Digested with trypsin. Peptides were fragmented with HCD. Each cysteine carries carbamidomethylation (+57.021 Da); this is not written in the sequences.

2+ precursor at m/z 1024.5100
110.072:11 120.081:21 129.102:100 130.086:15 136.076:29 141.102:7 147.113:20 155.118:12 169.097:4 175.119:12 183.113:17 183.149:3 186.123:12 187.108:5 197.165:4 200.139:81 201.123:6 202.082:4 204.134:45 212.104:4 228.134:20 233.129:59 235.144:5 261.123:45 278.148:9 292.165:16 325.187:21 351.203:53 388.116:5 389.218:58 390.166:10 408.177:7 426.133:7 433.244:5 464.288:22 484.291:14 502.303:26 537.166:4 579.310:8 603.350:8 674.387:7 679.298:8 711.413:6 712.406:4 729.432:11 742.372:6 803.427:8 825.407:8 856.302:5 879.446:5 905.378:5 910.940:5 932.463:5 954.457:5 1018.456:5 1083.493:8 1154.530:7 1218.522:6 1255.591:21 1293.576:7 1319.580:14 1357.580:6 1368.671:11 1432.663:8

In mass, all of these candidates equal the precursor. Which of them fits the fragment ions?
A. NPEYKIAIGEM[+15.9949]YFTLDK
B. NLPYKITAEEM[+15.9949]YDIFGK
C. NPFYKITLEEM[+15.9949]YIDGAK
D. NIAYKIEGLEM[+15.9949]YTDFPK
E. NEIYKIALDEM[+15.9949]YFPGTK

B

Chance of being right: 99%
Assigned peaks: 147.113 is y1, 204.134 is y2, 351.203 is y3, 464.288 is y4, 579.310 is y5, 742.372 is y6, 1018.456 is y8, 1218.522 is y10, 1319.580 is y11, 1432.663 is y12, 910.940 is y15++, 228.134 is b2, 325.187 is b3, 729.432 is b6, 129.102 is y1-H2O, 130.086 is y1-NH3, 186.123 is y2-H2O, 187.108 is y2-NH3, 954.457 is y8-CH4SO, 1083.493 is y9-CH4SO, 1154.530 is y10-CH4SO, 1255.591 is y11-CH4SO, 1368.671 is y12-CH4SO, 711.413 is b6-H2O, 712.406 is b6-NH3, 200.139 is a2, 233.129 is internal-PY-CO, 261.123 is internal-PY, 292.165 is internal-YK, 389.218 is internal-PYK, 426.133 is internal-M[+15.9949]YD, 502.303 is internal-LPYK, 603.350 is internal-PYKIT, 674.387 is internal-PYKITA, 120.081 is imm(F), 136.076 is imm(Y)